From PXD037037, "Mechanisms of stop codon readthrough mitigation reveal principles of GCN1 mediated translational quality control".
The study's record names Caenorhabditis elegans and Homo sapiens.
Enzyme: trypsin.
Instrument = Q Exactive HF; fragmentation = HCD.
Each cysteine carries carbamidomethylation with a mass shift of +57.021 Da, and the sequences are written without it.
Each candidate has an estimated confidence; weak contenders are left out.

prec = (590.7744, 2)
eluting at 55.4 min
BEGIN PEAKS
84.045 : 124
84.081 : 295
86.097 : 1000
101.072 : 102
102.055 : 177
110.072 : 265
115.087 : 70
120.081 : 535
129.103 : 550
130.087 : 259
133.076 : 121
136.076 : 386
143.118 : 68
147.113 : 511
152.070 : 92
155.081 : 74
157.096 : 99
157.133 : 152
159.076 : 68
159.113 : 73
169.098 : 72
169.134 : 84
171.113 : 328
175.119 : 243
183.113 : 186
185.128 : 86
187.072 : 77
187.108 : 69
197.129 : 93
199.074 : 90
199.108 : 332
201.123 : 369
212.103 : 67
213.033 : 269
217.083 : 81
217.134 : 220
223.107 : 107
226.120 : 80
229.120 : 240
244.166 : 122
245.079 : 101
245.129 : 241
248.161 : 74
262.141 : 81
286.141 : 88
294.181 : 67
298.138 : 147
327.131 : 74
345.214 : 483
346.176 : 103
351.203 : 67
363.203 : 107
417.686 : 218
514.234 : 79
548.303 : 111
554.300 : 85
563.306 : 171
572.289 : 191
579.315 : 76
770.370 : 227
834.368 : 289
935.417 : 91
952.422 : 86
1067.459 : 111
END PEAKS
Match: LDEDESFPTK - very likely, 95%
PTMs: none
Elemental formula: C51H77N11O21
Error: +4.0 ppm
Bonds covered: 6 of 9
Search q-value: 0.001
Taxon: Caenorhabditis elegans
Stretches of unproven order: E3-E5, S6-F7
Peak annotations: 147.113 [y1], 248.161 [y2], 345.214 [y3], 579.315 [y5], 952.422 [y8], 1067.459 [y9], 229.120 [b2], 129.103 [y1-18], 130.087 [y1-17], 201.123 [a2], 346.176 [internal FPT], 84.045 [Imm-E-18], 84.081 [Imm-K-17], 86.097 [Imm-L/I], 102.055 [Imm-E], 120.081 [Imm-F]